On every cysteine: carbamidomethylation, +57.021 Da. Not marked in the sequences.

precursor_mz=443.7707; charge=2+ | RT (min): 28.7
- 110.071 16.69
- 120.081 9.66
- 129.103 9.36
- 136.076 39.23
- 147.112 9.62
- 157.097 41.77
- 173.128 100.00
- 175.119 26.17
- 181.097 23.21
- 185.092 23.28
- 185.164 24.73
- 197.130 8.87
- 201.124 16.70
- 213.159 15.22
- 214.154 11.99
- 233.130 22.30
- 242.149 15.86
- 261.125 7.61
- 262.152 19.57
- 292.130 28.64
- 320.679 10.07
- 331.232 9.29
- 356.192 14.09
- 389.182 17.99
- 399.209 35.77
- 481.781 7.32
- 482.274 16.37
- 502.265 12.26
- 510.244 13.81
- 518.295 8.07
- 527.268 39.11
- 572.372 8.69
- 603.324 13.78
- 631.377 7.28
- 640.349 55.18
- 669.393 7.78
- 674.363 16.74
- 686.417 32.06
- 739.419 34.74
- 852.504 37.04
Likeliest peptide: SLNLQLAK
Chance of being right: 98%
Runners-up: none close
Matched intensity: 24%
Bonds covered: 5 of 7
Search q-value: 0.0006
Taxon: Bos taurus
Residues the ladder does not order: S1-L2, L4-Q5
Peak assignments: 173.128 [a2], 686.417 [y6], 201.124 [b2], 356.192 [internal-NLQ], 147.112 [y1], 129.103 [y1-H2O], 331.232 [y3], 572.372 [y5], 669.393 [b6]
Apparently also in the isolation window: SPYQLVLQHSR, charge 3, m/z 443.24; its peaks: 175.119 [y1], 185.092 [b2], 262.152 [y2], 399.209 [y3], 527.268 [y4], 640.349 [y5], 739.419 [y6], 852.504 [y7]

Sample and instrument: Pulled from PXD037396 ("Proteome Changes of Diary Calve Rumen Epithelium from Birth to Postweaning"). organism=Bos taurus. Experimental condition: strain: Holstein; material: rumen epithelium. Digestion was done with trypsin. Instrument: Q Exactive HF; fragmentation: HCD.